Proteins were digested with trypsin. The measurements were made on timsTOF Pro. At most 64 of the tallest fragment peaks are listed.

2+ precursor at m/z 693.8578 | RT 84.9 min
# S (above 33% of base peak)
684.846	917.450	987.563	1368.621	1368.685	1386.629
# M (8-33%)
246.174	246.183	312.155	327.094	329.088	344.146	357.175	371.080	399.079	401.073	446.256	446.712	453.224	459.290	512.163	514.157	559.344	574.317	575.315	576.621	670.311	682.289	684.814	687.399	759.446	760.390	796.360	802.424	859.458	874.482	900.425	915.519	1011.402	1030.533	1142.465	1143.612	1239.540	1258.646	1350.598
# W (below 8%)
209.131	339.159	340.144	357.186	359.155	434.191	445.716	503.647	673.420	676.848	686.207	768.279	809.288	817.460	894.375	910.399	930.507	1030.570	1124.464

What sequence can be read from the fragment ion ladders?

The precursor is at m/z 693.8578, its charge is 2+, and its neutral mass is 1385.701 Da.

y ladder (C-terminus first), start = water + proton (19.018):
y(n) 459.290: +440.272 = a gap, left open
y(n) 574.317: +115.027 = D
y(n) 687.399: +113.082 = L/I
y(n) 802.424: +115.025 = D
y(n) 917.450: +115.026 = D
y(n) 1030.533: +113.083 = L/I
y(n) 1143.612: +113.079 = L/I
y(n) 1258.646: +115.034 = D
End of the y ladder to MH+: 128.06 = Q

That gives QDLLDDLD<440.272>; these steps do not settle the rest. Read L as L or I.

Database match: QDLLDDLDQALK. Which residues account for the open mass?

440.272: QALK, 440.275 by calculation
Whole peptide: calculated 1385.704 Da, measured 1385.701.

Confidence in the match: 0.99
Peak annotations: y(8) (917.45); p-H2O++ (684.85); y(9) (1030.53); y(10) (1143.61); y(7) (802.42); LDD internal (344.15); y(11) (1258.65); y(6) (687.40); y(8)-NH3 (900.43); y(5) (574.32); b(3) (357.18); y(4) (459.29); b(7)-NH3 (796.36); b(3)-NH3 (340.14); b(8)-H2O (910.40)